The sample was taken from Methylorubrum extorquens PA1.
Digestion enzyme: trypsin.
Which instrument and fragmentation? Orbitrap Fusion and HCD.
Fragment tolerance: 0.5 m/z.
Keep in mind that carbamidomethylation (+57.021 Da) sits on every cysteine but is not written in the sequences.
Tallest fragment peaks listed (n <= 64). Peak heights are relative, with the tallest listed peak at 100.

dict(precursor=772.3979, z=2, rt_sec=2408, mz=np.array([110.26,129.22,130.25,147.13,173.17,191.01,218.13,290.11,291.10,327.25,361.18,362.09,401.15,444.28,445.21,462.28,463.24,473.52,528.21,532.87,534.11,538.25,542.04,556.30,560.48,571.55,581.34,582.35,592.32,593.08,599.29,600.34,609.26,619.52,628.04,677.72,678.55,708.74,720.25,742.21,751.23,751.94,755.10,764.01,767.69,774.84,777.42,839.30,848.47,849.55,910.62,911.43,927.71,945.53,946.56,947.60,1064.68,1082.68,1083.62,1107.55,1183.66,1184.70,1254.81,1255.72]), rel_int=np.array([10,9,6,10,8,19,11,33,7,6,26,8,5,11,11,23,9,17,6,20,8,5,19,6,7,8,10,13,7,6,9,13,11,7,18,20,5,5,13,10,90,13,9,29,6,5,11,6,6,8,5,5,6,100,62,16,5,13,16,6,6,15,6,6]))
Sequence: [Carbamyl]-FVATHPAAATAGSTAK (confidence 0.90)
PTMs: carbamylation on the N-terminus; Theoretical neutral mass: 1542.7791 Da; Precursor error: +1.4 ppm; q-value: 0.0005; Neutral mass: 1542.781 Da
Labelled peaks:
  147.13 y1
  191.01 b1
  218.13 y2
  290.11 b2
  361.18 b3
  362.09 b3 isotope
  444.28 b4-H2O
  462.28 b4
  463.24 y5
  473.52 y11 2+
  542.04 y12 2+
  581.34 b5-H2O
  592.32 y13 2+
  599.29 b5
  628.04 y14 2+
  777.42 y9
  848.47 y10
  945.53 y11
  946.56 y11 isotope
  1064.68 y12-H2O
  1082.68 y12
  1183.66 y13